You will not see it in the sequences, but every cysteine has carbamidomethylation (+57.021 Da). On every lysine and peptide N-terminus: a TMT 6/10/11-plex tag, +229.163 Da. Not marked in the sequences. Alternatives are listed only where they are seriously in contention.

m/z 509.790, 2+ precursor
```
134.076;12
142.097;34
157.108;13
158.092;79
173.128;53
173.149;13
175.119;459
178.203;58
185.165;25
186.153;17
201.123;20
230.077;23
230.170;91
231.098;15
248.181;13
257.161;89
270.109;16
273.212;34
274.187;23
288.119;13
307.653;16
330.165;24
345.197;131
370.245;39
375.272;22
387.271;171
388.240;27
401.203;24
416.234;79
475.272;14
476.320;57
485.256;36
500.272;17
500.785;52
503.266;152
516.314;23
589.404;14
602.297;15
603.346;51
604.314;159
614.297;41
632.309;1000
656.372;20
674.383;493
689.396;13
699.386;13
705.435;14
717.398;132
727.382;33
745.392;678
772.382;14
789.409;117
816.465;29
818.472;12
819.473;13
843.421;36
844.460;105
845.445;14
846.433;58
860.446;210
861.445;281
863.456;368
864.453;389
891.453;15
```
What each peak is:
- b4+, 632.309
- b5+, 745.392
- y6+, 674.383
- y1+, 175.119
- y3+, 387.271
- a4+, 604.314
- b3+, 503.266
- a5+, 717.398
- b1+, 345.197
- b6+, 844.460
- tag ion, 230.170
- y2-NH3+, 257.161
- y1-NH3+, 158.092
- b2+, 416.234
- p-H2O++, 500.785
- y5+, 603.346
- b4-H2O+, 614.297
- y3-NH3+, 370.245
- b3-H2O+, 485.256
- b5-H2O+, 727.382
- a6+, 816.465
- a2+, 388.240
- internal SEL, 330.165
- internal ASEL, 401.203
- y4+, 516.314
- y2+, 274.187
- y6-H2O+, 656.372
- internal ASE-H2O, 270.109
- a3+, 475.272
- internal ASE, 288.119
- y1-H2O+, 157.108
Sequence: DASELVR
Match confidence: 0.99
PTMs: only the fixed ones; Formula: C40[13C]4H76N11[15N]O15; Bond coverage: 6 of 6; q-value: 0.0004; Protein's organism: Mus musculus; Precursor neutral mass: 1017.565 Da; Order not fixed by the main ion series: none

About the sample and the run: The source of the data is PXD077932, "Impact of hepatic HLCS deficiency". Species sampled: Mus musculus. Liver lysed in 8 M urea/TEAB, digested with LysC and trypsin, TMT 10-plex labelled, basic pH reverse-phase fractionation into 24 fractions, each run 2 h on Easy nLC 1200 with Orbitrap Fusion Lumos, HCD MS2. Recorded for this sample: run type: fraction series; material: liver; genotype: Hlcs floxed; time: 24 h fasted; tmt mix: eGFP-injected control and iCre-injected Hlcs liver knockout; fraction: 23. The protease used was trypsin. Fragmentation: HCD; instrument: Orbitrap Fusion Lumos.